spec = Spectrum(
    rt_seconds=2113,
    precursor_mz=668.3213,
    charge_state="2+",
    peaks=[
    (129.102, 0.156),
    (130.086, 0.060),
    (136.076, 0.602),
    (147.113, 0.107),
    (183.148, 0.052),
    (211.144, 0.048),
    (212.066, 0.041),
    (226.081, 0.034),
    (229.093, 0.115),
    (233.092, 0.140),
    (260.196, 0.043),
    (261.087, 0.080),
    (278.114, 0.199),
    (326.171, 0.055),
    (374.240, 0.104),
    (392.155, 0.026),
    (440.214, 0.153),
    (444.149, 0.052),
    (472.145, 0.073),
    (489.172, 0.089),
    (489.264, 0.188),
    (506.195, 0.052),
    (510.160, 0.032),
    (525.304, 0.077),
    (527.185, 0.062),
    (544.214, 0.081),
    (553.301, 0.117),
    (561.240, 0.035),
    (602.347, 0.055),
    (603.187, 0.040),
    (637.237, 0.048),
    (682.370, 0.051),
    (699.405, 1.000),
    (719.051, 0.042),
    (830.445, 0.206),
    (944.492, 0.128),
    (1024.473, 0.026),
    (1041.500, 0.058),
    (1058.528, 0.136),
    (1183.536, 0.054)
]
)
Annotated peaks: 129.102 (y1-H2O+) | 130.086 (y1-NH3+) | 136.076 (imm Y) | 147.113 (y1+) | 183.148 (int. PI-CO) | 211.144 (int. PI) | 229.093 (int. NN) | 260.196 (y2+) | 261.087 (b2-NH3+) | 278.114 (b2+) | 326.171 (int. PID) | 374.240 (y3+) | 392.155 (b3+) | 440.214 (int. PIDN) | 489.172 (b4-NH3+) | 489.264 (y4+) | 506.195 (b4+) | 553.301 (int. PIDNI) | 602.347 (y5+) | 637.237 (b5+) | 682.370 (y6-NH3+) | 699.405 (y6+) | 830.445 (y7+) | 944.492 (y8+) | 1041.500 (y9-NH3+) | 1058.528 (y9+)
Top hit: YNNNMPIDNIK, very high
Elemental formula: C57H90N16O19S
Precursor error: -0.6 ppm
Share of listed intensity explained: 83%
Taxon: Sordaria macrospora
Precursor neutral mass: 1334.628 Da
Residues the ladder does not order: Y1-N2

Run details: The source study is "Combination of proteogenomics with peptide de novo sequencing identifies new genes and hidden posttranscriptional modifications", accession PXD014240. The sample is from Sordaria macrospora. The sample: strain: R19027 (wild type); genotype: wild type; genome: PRJNA391581; material: mycelium; time: 7 days; medium: BMM liquid medium; method: trypsin digestion, pH 8. Proteins were cut into peptides with trypsin.